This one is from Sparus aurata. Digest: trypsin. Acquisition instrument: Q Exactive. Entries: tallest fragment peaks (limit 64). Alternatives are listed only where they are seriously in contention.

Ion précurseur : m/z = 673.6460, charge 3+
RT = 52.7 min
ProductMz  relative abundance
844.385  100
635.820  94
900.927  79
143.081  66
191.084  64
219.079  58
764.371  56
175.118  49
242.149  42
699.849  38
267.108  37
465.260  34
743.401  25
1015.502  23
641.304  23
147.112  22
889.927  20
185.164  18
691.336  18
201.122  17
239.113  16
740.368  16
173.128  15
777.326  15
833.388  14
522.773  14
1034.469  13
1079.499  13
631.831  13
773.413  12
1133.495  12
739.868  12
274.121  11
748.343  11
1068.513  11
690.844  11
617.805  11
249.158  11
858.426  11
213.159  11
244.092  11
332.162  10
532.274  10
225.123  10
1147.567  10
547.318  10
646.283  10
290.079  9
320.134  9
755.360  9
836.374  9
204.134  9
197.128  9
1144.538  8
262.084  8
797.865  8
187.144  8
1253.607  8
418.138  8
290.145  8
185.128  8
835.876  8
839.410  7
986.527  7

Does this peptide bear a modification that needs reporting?
Yes, the peptide carries carbamidomethylation on C4.

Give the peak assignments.
175.118  y1 +R
547.318  y5
773.413  y7 +PE
465.260  y8++ +R
522.773  y9++ +D
635.820  y11++ +PE
699.849  y12++ +Q
764.371  y13++ +E
844.385  y14++ +C(+57.02)
900.927  y15++ +L
219.079  b2 +SM
332.162  b3 +L
1253.607  y11-NH3
690.844  y12-H2O++
691.336  y12-NH3++
755.360  y13-H2O++
835.876  y14-NH3++
191.084  a2
262.084  internal C(+57.02)E-CO
274.121  internal LC(+57.02)
290.079  internal C(+57.02)E
418.138  internal C(+57.02)EQ
836.374  y14-NH3++ M+1

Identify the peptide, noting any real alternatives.
- SMLC(+57.02)EQPEDRPEASTLR	confident
Likely co-fragmented peptide: LQIASDENYKDPSNLQGK (3+), giving y1 147.112, y2 204.134, b2 242.149, y7 743.401, y8 858.426, y9 986.527, b9 1034.469